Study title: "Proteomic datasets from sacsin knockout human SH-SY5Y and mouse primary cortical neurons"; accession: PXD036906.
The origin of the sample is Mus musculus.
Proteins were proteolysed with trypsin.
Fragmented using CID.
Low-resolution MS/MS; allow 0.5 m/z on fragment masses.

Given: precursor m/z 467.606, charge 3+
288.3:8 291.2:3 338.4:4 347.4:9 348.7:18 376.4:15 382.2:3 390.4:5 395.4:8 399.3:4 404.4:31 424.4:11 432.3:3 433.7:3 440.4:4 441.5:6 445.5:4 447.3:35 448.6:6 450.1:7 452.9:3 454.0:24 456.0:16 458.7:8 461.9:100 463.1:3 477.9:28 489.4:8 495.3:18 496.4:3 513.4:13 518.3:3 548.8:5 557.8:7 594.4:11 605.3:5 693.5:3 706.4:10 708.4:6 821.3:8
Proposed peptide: (+229.16)-GHAPTNFAK(+229.16) - 0.99
Modified residues: a TMT 6/10/11-plex tag on the N-terminus and a TMT 6/10/11-plex tag on K9
Intensity explained: 69%
Bonds covered: 7 of 8
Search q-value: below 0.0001
Source protein: Xylosyl- and glucuronyltransferase LARGE1 (Large1, Q9Z1M7)
Residues: 633-641
Species: Mus musculus
Measured neutral mass: 1399.796 Da
Peak annotations:
288.3 8 ?
291.2 3 ?
338.4 4 ?
347.4 9 b5++
348.7 18 ?
376.4 15 y1
382.2 3 ?
390.4 5 ?
395.4 8 ?
399.3 4 ?
404.4 31 b6++
424.4 11 b2
432.3 3 ?
433.7 3 ?
440.4 4 ?
441.5 6 ?
445.5 4 ?
447.3 35 y2
448.6 6 ?
450.1 7 ?
452.9 3 ?
454.0 24 y6++
456.0 16 ?
458.7 8 ?
461.9 100 parent-H2O+++
463.1 3 ?
477.9 28 b7++
489.4 8 y7++
495.3 18 b3
496.4 3 b3 iso1
513.4 13 b8++
518.3 3 ?
548.8 5 ?
557.8 7 y8++
594.4 11 y3
605.3 5 ?
693.5 3 b5
706.4 10 ?
708.4 6 y4
821.3 8 ?